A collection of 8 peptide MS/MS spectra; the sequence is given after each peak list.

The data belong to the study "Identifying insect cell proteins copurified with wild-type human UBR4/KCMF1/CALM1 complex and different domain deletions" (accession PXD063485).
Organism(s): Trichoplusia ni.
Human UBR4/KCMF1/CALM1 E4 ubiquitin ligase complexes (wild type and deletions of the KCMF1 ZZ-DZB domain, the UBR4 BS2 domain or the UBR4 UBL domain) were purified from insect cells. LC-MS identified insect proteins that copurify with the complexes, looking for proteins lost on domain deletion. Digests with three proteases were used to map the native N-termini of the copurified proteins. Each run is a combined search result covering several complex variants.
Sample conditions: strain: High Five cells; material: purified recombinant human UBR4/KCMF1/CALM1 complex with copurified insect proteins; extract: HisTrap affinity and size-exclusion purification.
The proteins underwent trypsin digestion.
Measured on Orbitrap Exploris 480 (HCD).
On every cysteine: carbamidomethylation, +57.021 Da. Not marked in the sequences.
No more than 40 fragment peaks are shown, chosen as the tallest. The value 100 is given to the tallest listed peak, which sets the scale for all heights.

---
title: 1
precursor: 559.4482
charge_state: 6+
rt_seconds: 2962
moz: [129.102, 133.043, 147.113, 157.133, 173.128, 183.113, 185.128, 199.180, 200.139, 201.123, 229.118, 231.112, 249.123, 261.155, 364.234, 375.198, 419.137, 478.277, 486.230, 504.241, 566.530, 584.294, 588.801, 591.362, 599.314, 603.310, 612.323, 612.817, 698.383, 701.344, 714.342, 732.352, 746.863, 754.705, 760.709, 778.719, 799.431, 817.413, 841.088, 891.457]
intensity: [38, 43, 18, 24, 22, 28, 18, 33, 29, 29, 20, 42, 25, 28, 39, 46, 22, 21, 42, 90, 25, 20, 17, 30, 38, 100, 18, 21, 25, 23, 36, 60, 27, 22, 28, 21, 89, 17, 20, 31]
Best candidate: LIHNLVNDQHTNSDHKPTNTVAAVEVENNK (fairly confident)
Modified residues: none; Precursor error: -4.4 ppm; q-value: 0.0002; Stretches of unproven order: L1-H3, V6-T20, V21-A22
Interpreted peaks: {"129.102": "y_1-H2O", "147.113": "y_1", "173.128": "int(TV-CO)", "183.113": "int(TV-H2O)", "199.180": "a_2", "201.123": "int(TV)", "229.118": "int(VE)", "261.155": "y_2", "364.234": "b_3", "375.198": "y_3", "478.277": "b_4", "486.230": "y_4-H2O", "504.241": "y_4", "584.294": "b_10-NH3²⁺", "591.362": "b_5", "603.310": "y_5", "714.342": "y_6-H2O", "732.352": "y_6", "760.709": "b_20³⁺", "817.413": "b_22³⁺", "841.088": "b_23³⁺"}

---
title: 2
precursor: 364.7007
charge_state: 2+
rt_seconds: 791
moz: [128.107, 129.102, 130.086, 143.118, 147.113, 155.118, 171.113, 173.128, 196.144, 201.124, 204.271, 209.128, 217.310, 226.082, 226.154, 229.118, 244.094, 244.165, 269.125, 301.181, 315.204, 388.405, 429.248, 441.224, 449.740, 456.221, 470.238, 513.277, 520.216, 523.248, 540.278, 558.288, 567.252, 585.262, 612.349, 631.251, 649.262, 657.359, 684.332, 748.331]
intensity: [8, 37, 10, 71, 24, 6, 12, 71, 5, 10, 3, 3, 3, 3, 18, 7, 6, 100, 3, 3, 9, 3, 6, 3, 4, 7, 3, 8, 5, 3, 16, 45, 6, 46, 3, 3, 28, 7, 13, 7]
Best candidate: AVENAPK (confident)
Modified residues: none; Precursor error: +0.5 ppm; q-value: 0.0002; Source protein: ATP synthase subunit gamma (LOC113503155, A0A7E5WKB5); Taxon: Trichoplusia ni; Stretches of unproven order: none
Interpreted peaks: {"129.102": "y_1-H2O", "130.086": "y_1-NH3", "143.118": "a_2", "147.113": "y_1", "171.113": "b_2", "201.124": "int(VE-CO)", "226.082": "int(EN-H2O)", "226.154": "y_2-H2O", "229.118": "int(VE)", "244.094": "int(EN)", "244.165": "y_2", "315.204": "y_3", "429.248": "y_4", "540.278": "y_5-H2O", "558.288": "y_5", "657.359": "y_6"}

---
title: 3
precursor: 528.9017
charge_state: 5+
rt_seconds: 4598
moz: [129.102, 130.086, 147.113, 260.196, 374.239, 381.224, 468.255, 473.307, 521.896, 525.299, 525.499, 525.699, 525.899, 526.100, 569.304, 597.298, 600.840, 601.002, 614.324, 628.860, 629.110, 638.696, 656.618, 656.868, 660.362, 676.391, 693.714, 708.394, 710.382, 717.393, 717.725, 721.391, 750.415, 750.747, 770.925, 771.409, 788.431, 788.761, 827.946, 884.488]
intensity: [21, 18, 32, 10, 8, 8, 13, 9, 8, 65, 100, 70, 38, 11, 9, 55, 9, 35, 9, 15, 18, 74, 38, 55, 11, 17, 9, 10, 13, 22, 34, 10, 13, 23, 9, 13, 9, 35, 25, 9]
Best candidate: QLRSEILGQVRRDTTLETAVNIK (fairly confident)
Modified residues: none; Precursor error: +0.1 ppm; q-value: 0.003; Source protein: ATP-dependent helicase brm (LOC113492515, A0A7E5VBY5); Taxon: Trichoplusia ni; Stretches of unproven order: Q1-E5, G8-A19
Interpreted peaks: {"129.102": "y_1-H2O", "130.086": "y_1-NH3", "147.113": "y_1", "260.196": "y_2", "374.239": "y_3", "381.224": "b_3-NH3", "468.255": "b_4-NH3", "473.307": "y_4", "525.299": "precursor-H2O⁵⁺", "525.499": "precursor-NH3⁵⁺", "525.699": "precursor-NH3⁵⁺ 13C", "525.899": "precursor-NH3⁵⁺ 13C2", "526.100": "precursor-NH3⁵⁺ 13C3", "597.298": "b_5-NH3", "601.002": "y_16³⁺", "614.324": "b_5", "638.696": "y_17³⁺", "676.391": "y_18³⁺", "710.382": "b_6-NH3", "750.415": "y_13-NH3²⁺"}

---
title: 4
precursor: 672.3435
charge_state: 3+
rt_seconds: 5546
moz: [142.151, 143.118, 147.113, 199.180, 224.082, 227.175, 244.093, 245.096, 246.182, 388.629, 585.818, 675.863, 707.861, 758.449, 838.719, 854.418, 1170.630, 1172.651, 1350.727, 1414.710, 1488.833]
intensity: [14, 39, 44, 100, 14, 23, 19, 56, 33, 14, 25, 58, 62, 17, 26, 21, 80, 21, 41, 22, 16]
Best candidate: LLENMPM[Oxidation]PWEQIRDVK (fairly confident)
Modified residues: oxidation on M7; Precursor error: +3.5 ppm; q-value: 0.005; Source protein: Pre-mRNA-processing-splicing factor 8 (LOC113502029, A0A7E5WFK0); Taxon: Trichoplusia ni; Stretches of unproven order: E3-M5, P6-M7, P8-E10, Q11-D14
Interpreted peaks: {"147.113": "y_1", "199.180": "a_2", "227.175": "b_2", "244.093": "int(EN)", "245.096": "int(PM[Oxidation])", "246.182": "y_2", "585.818": "y_9²⁺", "675.863": "y_11-CH4SO²⁺", "707.861": "y_11²⁺", "758.449": "y_6", "1170.630": "y_9", "1414.710": "y_11"}

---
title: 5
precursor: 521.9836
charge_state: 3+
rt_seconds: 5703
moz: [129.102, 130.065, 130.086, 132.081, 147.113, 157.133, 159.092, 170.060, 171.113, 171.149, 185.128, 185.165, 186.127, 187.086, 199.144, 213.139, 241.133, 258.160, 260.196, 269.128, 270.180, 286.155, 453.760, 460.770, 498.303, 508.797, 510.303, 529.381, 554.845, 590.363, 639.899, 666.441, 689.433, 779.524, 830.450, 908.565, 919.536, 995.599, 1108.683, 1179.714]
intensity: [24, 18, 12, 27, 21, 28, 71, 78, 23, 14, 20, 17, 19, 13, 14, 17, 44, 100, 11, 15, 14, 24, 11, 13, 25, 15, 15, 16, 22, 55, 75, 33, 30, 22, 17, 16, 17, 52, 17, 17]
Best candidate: WVVALSELHRILK (confident)
Modified residues: none; Precursor error: -0.5 ppm; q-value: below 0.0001; Source protein: non-specific serine/threonine protein kinase (LOC113507599, A0A7E5WZD4); Taxon: Trichoplusia ni; Stretches of unproven order: R10-I11
Interpreted peaks: {"129.102": "y_1-H2O", "130.086": "y_1-NH3", "147.113": "y_1", "157.133": "int(AL-CO)", "159.092": "W immonium", "171.113": "int(VA)", "171.149": "int(VV-CO)", "185.128": "int(AL)", "199.144": "int(VV)", "258.160": "a_2", "260.196": "y_2", "270.180": "int(VVA)", "286.155": "b_2", "498.303": "y_8²⁺", "529.381": "y_4", "554.845": "y_9²⁺", "590.363": "y_10²⁺", "639.899": "y_11²⁺", "666.441": "y_5", "689.433": "y_12²⁺", "779.524": "y_6", "908.565": "y_7", "995.599": "y_8", "1108.683": "y_9", "1179.714": "y_10"}

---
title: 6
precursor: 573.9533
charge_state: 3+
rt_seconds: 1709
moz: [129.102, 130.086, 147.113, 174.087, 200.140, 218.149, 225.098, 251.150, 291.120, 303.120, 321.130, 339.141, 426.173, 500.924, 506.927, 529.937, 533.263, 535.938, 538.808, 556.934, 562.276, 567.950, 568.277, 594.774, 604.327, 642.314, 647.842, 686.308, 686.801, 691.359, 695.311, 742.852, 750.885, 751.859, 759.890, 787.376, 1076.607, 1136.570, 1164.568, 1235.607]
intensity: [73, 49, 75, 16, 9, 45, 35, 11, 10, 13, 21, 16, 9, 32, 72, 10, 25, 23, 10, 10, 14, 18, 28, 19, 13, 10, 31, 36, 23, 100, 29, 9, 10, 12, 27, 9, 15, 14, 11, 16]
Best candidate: NSHSSMGAVSRTSSIAK (confident)
Modified residues: none; Precursor error: +0.6 ppm; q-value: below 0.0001; Stretches of unproven order: G7-S14
Interpreted peaks: {"129.102": "y_1-H2O", "130.086": "y_1-NH3", "147.113": "y_1", "174.087": "a_2", "200.140": "y_2-H2O", "218.149": "y_2", "225.098": "int(SH)", "321.130": "b_3-H2O", "339.141": "b_3", "426.173": "b_4", "506.927": "y_15³⁺", "535.938": "y_16³⁺", "538.808": "y_11²⁺", "567.950": "precursor-H2O³⁺", "568.277": "precursor-NH3³⁺", "604.327": "y_12²⁺", "647.842": "y_13²⁺", "686.308": "b_14-H2O²⁺", "686.801": "b_14-NH3²⁺", "691.359": "y_14²⁺", "695.311": "b_14²⁺", "742.852": "b_15-H2O²⁺", "750.885": "y_15-H2O²⁺", "751.859": "b_15²⁺", "759.890": "y_15²⁺", "787.376": "b_16²⁺", "1076.607": "y_11"}

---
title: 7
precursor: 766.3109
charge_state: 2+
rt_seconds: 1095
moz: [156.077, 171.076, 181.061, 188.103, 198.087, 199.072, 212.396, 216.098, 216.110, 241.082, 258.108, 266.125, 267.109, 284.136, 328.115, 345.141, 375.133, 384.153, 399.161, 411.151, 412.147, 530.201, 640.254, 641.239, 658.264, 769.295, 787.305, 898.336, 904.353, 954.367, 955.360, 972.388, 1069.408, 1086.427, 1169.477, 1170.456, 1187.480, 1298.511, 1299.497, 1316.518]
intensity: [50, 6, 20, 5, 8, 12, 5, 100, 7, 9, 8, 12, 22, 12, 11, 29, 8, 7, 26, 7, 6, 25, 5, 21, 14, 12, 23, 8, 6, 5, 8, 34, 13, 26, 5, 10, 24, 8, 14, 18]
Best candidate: SQETNGQEQMDQH (confident)
Modified residues: none; Precursor error: +4.4 ppm; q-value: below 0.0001; Source protein: Elongin-B (LOC113493415, A0A7E5VFX1); Taxon: Trichoplusia ni; Stretches of unproven order: S1-Q2, G6-Q7
Interpreted peaks: {"156.077": "y_1", "188.103": "a_2", "198.087": "b_2-H2O", "199.072": "b_2-NH3", "216.098": "b_2", "258.108": "int(QE)", "266.125": "y_2-H2O", "267.109": "y_2-NH3", "284.136": "y_2", "328.115": "b_3-NH3", "345.141": "b_3", "375.133": "int(QMD)", "399.161": "y_3", "530.201": "y_4", "640.254": "y_5-H2O", "641.239": "y_5-NH3", "658.264": "y_5", "769.295": "y_6-H2O", "787.305": "y_6", "898.336": "y_7-NH3", "954.367": "y_8-H2O", "955.360": "y_8-NH3", "972.388": "y_8", "1069.408": "y_9-NH3", "1086.427": "y_9", "1170.456": "y_10-NH3", "1187.480": "y_10", "1298.511": "y_11-H2O", "1299.497": "y_11-NH3", "1316.518": "y_11"}

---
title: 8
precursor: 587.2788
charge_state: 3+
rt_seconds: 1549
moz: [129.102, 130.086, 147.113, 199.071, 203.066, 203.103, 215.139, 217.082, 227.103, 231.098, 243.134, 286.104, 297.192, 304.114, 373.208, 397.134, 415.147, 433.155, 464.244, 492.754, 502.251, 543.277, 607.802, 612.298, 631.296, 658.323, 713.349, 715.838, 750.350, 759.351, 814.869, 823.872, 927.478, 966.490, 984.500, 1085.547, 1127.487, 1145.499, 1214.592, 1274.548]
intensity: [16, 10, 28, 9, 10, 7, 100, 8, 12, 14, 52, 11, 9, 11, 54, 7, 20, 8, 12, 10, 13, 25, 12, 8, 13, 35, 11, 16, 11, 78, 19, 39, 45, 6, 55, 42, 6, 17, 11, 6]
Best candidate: IESDTETGPAKEEPEK (confident)
Modified residues: none; Precursor error: -0.8 ppm; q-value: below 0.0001; Source protein: Venom dipeptidyl peptidase 4 (LOC113501552, A0A7E5WD01); Taxon: Trichoplusia ni; Stretches of unproven order: P9-K11, P14-E15
Interpreted peaks: {"129.102": "y_1-H2O", "130.086": "y_1-NH3", "147.113": "y_1", "199.071": "int(ES-H2O)", "203.066": "int(SD)", "203.103": "int(TE-CO)", "215.139": "a_2", "217.082": "int(ES)", "227.103": "int(EP)", "231.098": "int(TE)", "243.134": "b_2", "286.104": "int(SDT-H2O)", "297.192": "int(PAK)", "304.114": "int(SDT)", "373.208": "y_3", "433.155": "int(ESDT)", "464.244": "y_8²⁺", "492.754": "y_9²⁺", "502.251": "y_4", "543.277": "y_10²⁺", "607.802": "y_11²⁺", "631.296": "y_5", "658.323": "y_12²⁺", "715.838": "y_13²⁺", "750.350": "y_14-H2O²⁺", "759.351": "y_14²⁺", "814.869": "y_15-H2O²⁺", "823.872": "y_15²⁺", "927.478": "y_8", "966.490": "y_9-H2O", "984.500": "y_9", "1085.547": "y_10", "1214.592": "y_11"}